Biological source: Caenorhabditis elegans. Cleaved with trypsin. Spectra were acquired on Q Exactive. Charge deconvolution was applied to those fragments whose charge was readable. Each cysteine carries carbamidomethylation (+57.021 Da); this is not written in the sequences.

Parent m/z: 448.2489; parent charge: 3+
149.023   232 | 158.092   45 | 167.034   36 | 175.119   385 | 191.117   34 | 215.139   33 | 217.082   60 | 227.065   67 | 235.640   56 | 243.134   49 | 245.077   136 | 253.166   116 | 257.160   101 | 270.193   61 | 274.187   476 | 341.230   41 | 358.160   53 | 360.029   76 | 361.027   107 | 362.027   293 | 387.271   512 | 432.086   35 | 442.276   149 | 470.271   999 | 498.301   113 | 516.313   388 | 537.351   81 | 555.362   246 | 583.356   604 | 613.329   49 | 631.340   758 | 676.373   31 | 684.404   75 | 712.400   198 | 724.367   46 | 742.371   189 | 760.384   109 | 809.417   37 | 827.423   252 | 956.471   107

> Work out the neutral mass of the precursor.
Multiplying (m/z − 1.00728) by 3 gives a neutral mass of 1341.725 Da.

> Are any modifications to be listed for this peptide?
No reportable modification.

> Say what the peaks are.
175.12 = y1 +R; 274.19 = y2 +V; 387.27 = y3 +I; 516.31 = y4 +E; 631.34 = y5 +D; 760.38 = y6 +E; 270.19 = b2 +LR; 341.23 = b3 +A; 470.27 = b4 +E; 235.64 = b4++; 583.36 = b5 +L; 712.40 = b6 +E; 827.42 = b7 +D; 956.47 = b8 +E; 158.09 = y1-NH3; 257.16 = y2-NH3; 498.30 = y4-H2O; 613.33 = y5-H2O; 742.37 = y6-H2O; 253.17 = b2-NH3; 809.42 = b7-H2O; 442.28 = a4; 555.36 = a5; 684.40 = a6; 215.14 = int EL-CO; 217.08 = int ED-CO; 227.07 = int ED-H2O; 243.13 = int EL; 245.08 = int ED; 358.16 = int LED

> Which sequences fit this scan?
LRAELEDEIVR [high]